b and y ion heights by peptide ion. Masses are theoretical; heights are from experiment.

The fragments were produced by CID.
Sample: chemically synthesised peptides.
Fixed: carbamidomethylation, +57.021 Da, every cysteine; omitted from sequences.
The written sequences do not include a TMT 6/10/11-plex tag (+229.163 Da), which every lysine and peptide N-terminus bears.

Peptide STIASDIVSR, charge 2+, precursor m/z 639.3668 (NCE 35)
262.1510 <1%> (y2+)
317.2022 <5%> (b1+)
361.2194 <2%> (y3+)
374.2034 <1%> (y7++)
418.2499 <7%> (b2+)
474.3035 <95%> (y4+)
531.3340 <11%> (b3+)
589.3304 <3%> (y5+)
602.3711 <10%> (b4+)
676.3624 <5%> (y6+)
689.4031 <4%> (b5+)
747.3995 <12%> (y7+)
804.4301 <100%> (b6+)
860.4836 <8%> (y8+)
917.5141 <17%> (b7+)
961.5313 <12%> (y9+)
1016.5825 <11%> (b8+)
1103.6146 <7%> (b9+)

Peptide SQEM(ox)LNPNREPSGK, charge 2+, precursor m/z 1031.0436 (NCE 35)
574.3034 <25%> (b3+)
617.3820 <100%> (y4+)
902.5257 <25%> (y6+)
948.4658 <50%> (b6+)
1113.6213 <75%> (y8+)
1444.7052 <25%> (b10+)

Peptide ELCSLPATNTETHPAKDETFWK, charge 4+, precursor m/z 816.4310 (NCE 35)
359.2128 <2%> (b1+)
376.2757 <5%> (y1+)
472.2969 <2%> (b2+)
527.7740 <3%> (y6++)
562.3550 <7%> (y2+)
572.9873 <5%> (y10+++)
606.6699 <3%> (y11+++)
632.3275 <4%> (b3+)
649.6841 <1%> (y12+++)
683.3666 <2%> (y13+++)
706.4030 <2%> (y7++)
709.4235 <5%> (y3+)
719.3596 <11%> (b4+)
737.0611 <4%> (b16+++)
741.9215 <5%> (y8++)
755.0635 <9%> (y15+++)
778.7426 <3%> (y16+++)
790.4479 <100%> (y9++)
810.4711 <2%> (y4+)
832.4436 <26%> (b5+)
842.4141 <4%> (b13++)
848.7881 <2%> (y18+++)
852.1002 <4%> (b19+++)
858.9773 <8%> (y10++)
901.1230 <4%> (b20+++)
909.5012 <12%> (y11++)
926.4590 <1%> (b15++)
931.1423 <2%> (y20+++)
939.5137 <6%> (y5+)
963.1494 <6%> (b21+++)
968.8370 <3%> (y21+++)
974.0225 <7%> (y12++)
1000.5335 <6%> (b7+)
1024.5463 <7%> (y13++)
1054.5406 <2%> (y6+)
1081.5677 <7%> (y14++)
1101.5812 <3%> (b8+)
1132.0916 <6%> (y15++)
1167.6101 <3%> (y16++)
1216.1366 <9%> (y17++)
1445.7144 <3%> (b11+)
1546.7621 <4%> (b12+)

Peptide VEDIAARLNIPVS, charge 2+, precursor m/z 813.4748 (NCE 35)
302.1711 <10%> (y3+)
329.2386 <11%> (b1+)
415.2551 <4%> (y4+)
458.2812 <13%> (b2+)
492.7874 <9%> (b7++)
549.3295 <2%> (b8++)
573.3082 <95%> (b3+)
584.8379 <2%> (y11++)
606.3509 <86%> (b9++)
642.3821 <2%> (y6+)
649.3591 <68%> (y12++)
662.8929 <85%> (b10++)
686.3922 <17%> (b4+)
711.4193 <54%> (b11++)
757.4293 <17%> (b5+)
760.9536 <100%> (b12++)
798.4832 <9%> (y7+)
828.4664 <10%> (b6+)
869.5203 <8%> (y8+)
940.5574 <15%> (y9+)
984.5676 <6%> (b7+)
1053.6415 <71%> (y10+)
1097.6516 <3%> (b8+)
1168.6685 <15%> (y11+)
1211.6946 <9%> (b9+)
1297.7111 <26%> (y12+)
1324.7786 <30%> (b10+)

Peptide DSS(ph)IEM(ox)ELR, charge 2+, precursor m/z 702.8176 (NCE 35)
288.2030 <100%> (y2+)
345.1971 <7%> (b1+)
403.7075 <1%> (y6++)
417.2456 <2%> (y3+)
530.7227 <8%> (y8++)
564.2810 <4%> (y4+)
599.2275 <2%> (b3+)
693.3236 <12%> (y5+)
806.4077 <7%> (y6+)
841.3542 <5%> (b5+)
988.3896 <1%> (b6+)
1060.4381 <3%> (y8+)
1117.4321 <4%> (b7+)
1230.5162 <2%> (b8+)

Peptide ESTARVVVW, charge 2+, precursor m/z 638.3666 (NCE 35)
205.0972 <5%> (y1+)
304.1656 <6%> (y2+)
359.2128 <12%> (b1+)
387.7190 <24%> (b5++)
437.2532 <14%> (b6++)
446.2448 <7%> (b2+)
486.7874 <59%> (b7++)
536.3217 <100%> (b8++)
547.2925 <9%> (b3+)
618.3297 <9%> (b4+)
658.4035 <3%> (y5+)
729.4406 <5%> (y6+)
774.4307 <3%> (b5+)
830.4883 <6%> (y7+)
873.4991 <2%> (b6+)
917.5203 <28%> (y8+)
972.5676 <11%> (b7+)
1071.6360 <8%> (b8+)

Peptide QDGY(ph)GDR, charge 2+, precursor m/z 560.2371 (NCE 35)
175.1190 <25%> (y1+)
290.1459 <2%> (y2+)
347.1674 <6%> (y3+)
358.2288 <16%> (b1+)
381.6263 <1%> (y6++)
473.2557 <100%> (b2+)
530.2772 <28%> (b3+)
590.1970 <1%> (y4+)
647.2185 <87%> (y5+)
762.2454 <18%> (y6+)
773.3068 <12%> (b4+)
830.3283 <4%> (b5+)
945.3553 <80%> (b6+)

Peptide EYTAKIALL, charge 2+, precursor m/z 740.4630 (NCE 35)
359.2128 <6%> (b1+)
522.2761 <4%> (b2+)
526.3130 <21%> (b5++)
582.8551 <41%> (b6++)
618.3737 <100%> (b7++)
623.3238 <4%> (b3+)
674.9156 <82%> (b8++)
694.3609 <3%> (b4+)
786.5651 <3%> (y5+)
857.6022 <4%> (y6+)
958.6498 <5%> (y7+)
1121.7131 <8%> (y8+)

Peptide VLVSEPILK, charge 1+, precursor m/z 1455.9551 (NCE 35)
442.3227 <9%> (b2+)
489.3598 <12%> (y2+)
541.3911 <17%> (b3+)
602.4438 <1%> (y3+)
628.4232 <13%> (b4+)
699.4966 <100%> (y4+)
757.4657 <51%> (b5+)
828.5392 <10%> (y5+)
854.5185 <15%> (b6+)
915.5712 <31%> (y6+)
967.6025 <39%> (b7+)
1014.6396 <13%> (y7+)
1080.6866 <53%> (b8+)
1127.7238 <29%> (y8+)

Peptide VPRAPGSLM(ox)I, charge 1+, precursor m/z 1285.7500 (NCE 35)
426.2914 <8%> (b2+)
582.3925 <100%> (b3+)
633.3276 <14%> (y6+)
653.4296 <93%> (b4+)
704.3647 <10%> (y7+)
750.4824 <3%> (b5+)
807.5038 <23%> (b6+)
860.4658 <1%> (y8+)
894.5359 <34%> (b7+)
957.5186 <62%> (y9+)
1007.6199 <52%> (b8+)
1154.6553 <93%> (b9+)

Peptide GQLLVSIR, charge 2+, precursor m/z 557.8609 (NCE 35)
175.1190 <28%> (y1+)
287.1917 <7%> (b1+)
288.2030 <5%> (y2+)
375.2350 <11%> (y3+)
414.7687 <9%> (y7++)
415.2502 <20%> (b2+)
474.3035 <16%> (y4+)
528.3343 <59%> (b3+)
587.3875 <20%> (y5+)
641.4184 <100%> (b4+)
700.4716 <15%> (y6+)
740.4868 <89%> (b5+)
827.5188 <76%> (b6+)
828.5302 <36%> (y7+)
940.6029 <28%> (b7+)

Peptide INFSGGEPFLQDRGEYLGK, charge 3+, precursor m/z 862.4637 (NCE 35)
343.2543 <13%> (b1+)
376.2757 <5%> (y1+)
433.2972 <17%> (y2+)
457.2972 <13%> (b2+)
526.3085 <59%> (y7++)
546.3813 <10%> (y3+)
583.8220 <4%> (y8++)
604.3656 <12%> (b3+)
647.8513 <5%> (y9++)
691.3976 <13%> (b4+)
704.3933 <3%> (y10++)
709.4446 <30%> (y4+)
748.4191 <5%> (b5+)
777.9275 <2%> (y11++)
805.4406 <8%> (b6+)
826.4539 <100%> (y12++)
838.4872 <5%> (y5+)
845.9412 <7%> (b13++)
874.4519 <1%> (b14++)
890.9752 <3%> (y13++)
895.5087 <27%> (y6+)
919.4859 <5%> (y14++)
934.4832 <77%> (b7+)
938.9732 <18%> (b15++)
947.9966 <14%> (y15++)
991.5127 <18%> (y16++)
1020.5048 <8%> (b16++)
1031.5359 <1%> (b8+)
1051.6097 <8%> (y7+)
1065.0469 <14%> (y17++)
1077.0469 <10%> (b17++)
1105.5576 <5%> (b18++)
1122.0684 <100%> (y18++)
1166.6367 <2%> (y8+)
1178.6044 <21%> (b9+)
1291.6884 <7%> (b10+)
1294.6953 <2%> (y9+)
1407.7793 <1%> (y10+)
1419.7469 <4%> (b11+)
1534.7739 <24%> (b12+)
1651.9005 <5%> (y12+)